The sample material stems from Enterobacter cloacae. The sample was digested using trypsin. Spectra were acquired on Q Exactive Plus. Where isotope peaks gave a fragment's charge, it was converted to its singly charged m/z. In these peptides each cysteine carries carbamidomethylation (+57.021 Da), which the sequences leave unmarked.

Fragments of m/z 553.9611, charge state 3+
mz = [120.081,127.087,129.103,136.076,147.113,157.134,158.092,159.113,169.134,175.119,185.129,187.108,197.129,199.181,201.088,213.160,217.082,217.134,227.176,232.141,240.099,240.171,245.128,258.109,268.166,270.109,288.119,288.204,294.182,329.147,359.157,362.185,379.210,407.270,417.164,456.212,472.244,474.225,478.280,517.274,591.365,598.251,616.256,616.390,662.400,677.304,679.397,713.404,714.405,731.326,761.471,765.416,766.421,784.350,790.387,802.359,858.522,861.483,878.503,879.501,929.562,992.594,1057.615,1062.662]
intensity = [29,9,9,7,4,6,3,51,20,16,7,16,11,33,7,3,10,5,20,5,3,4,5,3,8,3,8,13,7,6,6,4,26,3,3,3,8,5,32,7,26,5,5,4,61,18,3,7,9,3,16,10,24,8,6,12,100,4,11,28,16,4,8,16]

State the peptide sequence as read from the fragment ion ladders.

At charge 3+, a precursor m/z of 553.9611 gives a neutral mass of 1658.861 Da.

Beginning at water plus a proton (19.018), read the y ions from the C-terminus:
y1 175.119: +156.101 = R
y2 232.141: +57.022 = G
y3 379.210: +147.069 = F
y4 478.280: +99.070 = V
y5 591.365: +113.085 = L/I
y6 662.400: +71.035 = A
y7 761.471: +99.071 = V
y8 858.522: +97.051 = P
y9 929.562: +71.040 = A
y10 1057.615: +128.053 = Q
The last y ion falls 602.25 short of MH+, which corresponds to an open gap

b ladder, read from the N-terminal end, beginning with a proton (1.007):
b2 187.108: +186.101 = a gap (could be S + V, in either order)
b 474.225: +287.117 = a gap (could be T + W, in either order)
b 731.326: +257.101 = a gap (could be A + W, or C(+57.02) + P, or E + Q, in either order)
b 802.359: +71.033 = A

Joining the ladders at b 474.225 and y 1057.615: 129.04 = E

Putting the steps together: (186.101 Da)(287.117 Da)EQAPVALVFGR. This is not a full sequence. L is written for L/I.

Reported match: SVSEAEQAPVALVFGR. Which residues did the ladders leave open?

186.101 Da is SV, whose residues add up to 186.100.
287.117 Da is SEA, whose residues add up to 287.112.
Total: 1658.863 Da calculated, 1658.861 Da from the precursor.

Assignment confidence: 99%
Fragment assignments:
175.119,y(1)
232.141,y(2)
379.210,y(3)
478.280,y(4)
591.365,y(5)
662.400,y(6)
761.471,y(7)
858.522,y(8)
929.562,y(9)
1057.615,y(10)
187.108,b(2)
474.225,b(5)
731.326,b(7)
802.359,b(8)
158.092,y(1)-NH3
362.185,y(3)-NH3
456.212,b(5)-H2O
784.350,b(8)-H2O
159.113,a(2)
157.134,int. AL-CO
169.134,int. PV-CO
185.129,int. AL
197.129,int. PV
201.088,int. EA
213.160,int. LV
217.082,int. SE
240.099,int. EQ-H2O
258.109,int. EQ
268.166,int. APV
270.109,int. SEA-H2O
288.119,int. SEA
329.147,int. AEQ
417.164,int. SEAE
120.081,immonium F